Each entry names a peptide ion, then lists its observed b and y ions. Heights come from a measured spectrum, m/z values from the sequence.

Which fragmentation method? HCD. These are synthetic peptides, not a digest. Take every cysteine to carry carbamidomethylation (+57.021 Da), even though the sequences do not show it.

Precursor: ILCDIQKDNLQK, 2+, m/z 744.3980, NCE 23
147.113 [17] = y1
275.171 [15] = y2
631.314 [100] = y10++
687.856 [48] = y11++
743.376 [14] = b6
873.479 [42] = y7
1101.590 [14] = y9
1261.620 [19] = y10

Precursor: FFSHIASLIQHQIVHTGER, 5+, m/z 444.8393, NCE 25
175.119 [11] = y1
300.148 [15] = y5++
316.663 [7] = b5++
359.525 [26] = y9+++
361.183 [15] = y3
439.906 [12] = y11+++
462.231 [59] = y4
470.254 [16] = y8++
477.600 [28] = y12+++
506.611 [47] = y13+++
530.290 [100] = y14+++
538.783 [86] = y9++
567.985 [35] = y15+++
599.290 [48] = y5
602.813 [27] = y10++
613.671 [30] = y16+++
632.319 [14] = b5
659.355 [37] = y11++
759.413 [34] = y13++
794.931 [11] = y14++
811.442 [12] = y7
811.446 [12] = b14++
939.501 [11] = y8

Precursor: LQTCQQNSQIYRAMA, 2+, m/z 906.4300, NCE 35
242.150 [100] = b2
343.198 [27] = b3
448.234 [56] = y4
611.297 [94] = y5
724.381 [62] = y6
852.440 [51] = y7
939.472 [57] = y8
1053.515 [85] = y9
1181.573 [74] = y10
1309.632 [55] = y11
1469.662 [38] = y12
1570.710 [76] = y13

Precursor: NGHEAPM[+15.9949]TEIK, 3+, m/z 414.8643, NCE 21
147.113 [14] = y1
172.072 [2] = b2
219.590 [1] = b4++
245.647 [4] = y4++
255.109 [9] = b5++
260.197 [32] = y2
303.635 [49] = b6++
309.131 [5] = b3
367.691 [100] = y6++
377.153 [29] = b7++
389.239 [12] = y3
427.677 [4] = b8++
438.173 [13] = b4
490.287 [84] = y4
509.210 [88] = b5
536.261 [3] = y9++
548.740 [1] = b10++
564.771 [27] = y10++
606.263 [2] = b6
637.323 [22] = y5
734.375 [13] = y6
753.298 [3] = b7
805.412 [1] = y7
854.346 [1] = b8
934.455 [1] = y8
983.389 [1] = b9

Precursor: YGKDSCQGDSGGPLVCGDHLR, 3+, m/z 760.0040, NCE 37
175.119 [15] = y1
288.203 [6] = y2
349.187 [1] = b3
379.174 [8] = y6++
425.262 [48] = y3
428.708 [4] = y7++
464.214 [6] = b4
533.777 [9] = y9++
540.289 [2] = y4
551.246 [4] = b5
562.287 [2] = y10++
597.310 [33] = y5
606.733 [1] = b12++
711.277 [4] = b6
757.341 [100] = y6
761.336 [2] = b15++
856.409 [66] = y7
969.493 [20] = y8
1011.384 [5] = b9
1066.546 [17] = y9
1123.568 [7] = y10
1180.589 [8] = y11
1212.459 [16] = b12
1267.621 [7] = y12
1422.595 [2] = b14

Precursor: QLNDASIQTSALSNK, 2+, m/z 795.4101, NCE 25
147.113 [10] = y1
242.150 [42] = b2
261.156 [31] = y2
348.188 [52] = y3
356.193 [11] = b3
461.272 [24] = y4
471.220 [12] = b4
532.309 [18] = y5
542.257 [18] = b5
560.304 [20] = y11++
619.341 [29] = y6
629.289 [9] = b6
674.839 [7] = y13++
720.389 [50] = y7
731.381 [5] = y14++
742.373 [7] = b7
848.447 [93] = y8
870.432 [5] = b8
961.531 [50] = y9
971.479 [2] = b9
1048.563 [100] = y10
1119.600 [38] = y11
1129.548 [2] = b11
1234.627 [27] = y12
1242.632 [5] = b12
1348.670 [77] = y13
1461.754 [3] = y14